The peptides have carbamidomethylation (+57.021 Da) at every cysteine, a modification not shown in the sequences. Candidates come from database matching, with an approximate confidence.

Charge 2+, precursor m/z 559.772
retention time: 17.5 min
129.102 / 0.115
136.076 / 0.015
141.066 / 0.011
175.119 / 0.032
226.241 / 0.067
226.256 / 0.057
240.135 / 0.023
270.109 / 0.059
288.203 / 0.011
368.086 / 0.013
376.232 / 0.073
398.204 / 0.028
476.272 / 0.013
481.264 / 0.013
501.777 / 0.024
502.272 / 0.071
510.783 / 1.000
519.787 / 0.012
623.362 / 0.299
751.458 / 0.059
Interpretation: S[Phospho]AEKPTHIR (0.99)
Explained intensity: 80%
Backbone bonds with an ion: 5 of 8
Observed mass: 1117.529 Da
Termini: one end was not made by the enzyme
Residues whose order the peaks leave open: A2-E3, P5-H7
Identified fragments: b2-H3PO4 (141.066), y1 (175.119), b3-H3PO4 (270.109), y2 (288.203), b3 (368.086), y6²⁺ (376.232), b4-H3PO4 (398.204), y8²⁺ (476.272), parent-H3PO4²⁺ (510.783), y5 (623.362), y6 (751.458)

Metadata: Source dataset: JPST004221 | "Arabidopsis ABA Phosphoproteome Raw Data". Species sampled: Arabidopsis thaliana. Experimental condition: strain: Col-0; genotype: wild type; material: shoot; treatment: abscisic acid (ABA); dose: 50 µM; time: 90 min; extract: phosphopeptide enrichment (HAMMOC). Proteins were proteolysed with trypsin. Mass spectrometer: Q Exactive. Fragmentation method: HCD.